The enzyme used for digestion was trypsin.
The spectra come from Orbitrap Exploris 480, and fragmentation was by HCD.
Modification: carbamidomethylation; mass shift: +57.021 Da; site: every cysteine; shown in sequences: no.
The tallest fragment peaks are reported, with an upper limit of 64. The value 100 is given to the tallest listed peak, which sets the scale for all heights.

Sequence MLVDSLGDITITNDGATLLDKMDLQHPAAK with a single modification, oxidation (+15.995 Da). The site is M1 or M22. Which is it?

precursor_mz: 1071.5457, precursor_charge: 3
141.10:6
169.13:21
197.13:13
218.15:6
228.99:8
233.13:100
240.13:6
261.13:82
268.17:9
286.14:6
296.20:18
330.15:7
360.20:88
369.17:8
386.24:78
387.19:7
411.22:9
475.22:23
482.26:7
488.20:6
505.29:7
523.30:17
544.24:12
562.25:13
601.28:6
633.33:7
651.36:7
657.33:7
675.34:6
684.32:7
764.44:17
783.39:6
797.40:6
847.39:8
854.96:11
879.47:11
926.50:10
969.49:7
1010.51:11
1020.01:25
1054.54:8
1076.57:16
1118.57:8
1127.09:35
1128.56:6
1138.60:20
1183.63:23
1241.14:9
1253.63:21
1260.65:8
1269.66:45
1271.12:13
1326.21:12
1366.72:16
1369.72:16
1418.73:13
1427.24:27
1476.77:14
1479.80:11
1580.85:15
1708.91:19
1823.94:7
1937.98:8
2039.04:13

Answer: M1 (M[Oxidation]LVDSLGDITITNDGATLLDKMDLQHPAAK). Fits M1, not M22: b2 at 261.13, b3 at 360.20 and y24^2+ at 1269.66.

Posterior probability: 99%
Assignments:
| m/z | ion |
|---|---|
| 233.13 | a2 |
| 360.20 | b3 |
| 261.13 | b2 |
| 386.24 | y4 |
| 1269.66 | y24^2+ |
| 1127.09 | y21^2+ |
| 1427.24 | y27^2+ |
| 1020.01 | y19^2+ |
| 1183.63 | y22^2+ |
| 475.22 | b4 |
| 1253.63 | y11 |
| 1138.60 | y10 |
| 1708.91 | y16 |
| 296.20 | b3-CH4SO |
| 523.30 | y5 |
| 764.44 | y7 |
| 1366.72 | y12 |
| 1076.57 | y20^2+ |
| 1369.72 | y26^2+ |
| 1580.85 | y14 |
| 1476.77 | y28^2+ |
| 562.25 | b5 |
| 2039.04 | y19 |
| 197.13 | b2-CH4SO |
| 544.24 | b5-H2O |
| 1326.21 | y25^2+ |
| 1010.51 | y9 |
| 854.96 | y16^2+ |
| 879.47 | y8 |
| 1479.80 | y13 |
| 411.22 | b4-CH4SO |
| 1241.14 | y23^2+ |
| 1118.57 | y21-NH3^2+ |
| 1260.65 | y24-H2O^2+ |
| 1937.98 | y18 |
| 847.39 | b8 |
| 1823.94 | y17 |
| 387.19 | GDIT internal |
| 657.33 | b6-H2O |
| 651.36 | y6 |
| 969.49 | y18^2+ |
| 286.14 | LGD internal |
| 218.15 | y2 |
| 675.34 | b6 |
| 783.39 | b8-CH4SO |
| 240.13 | PAA internal |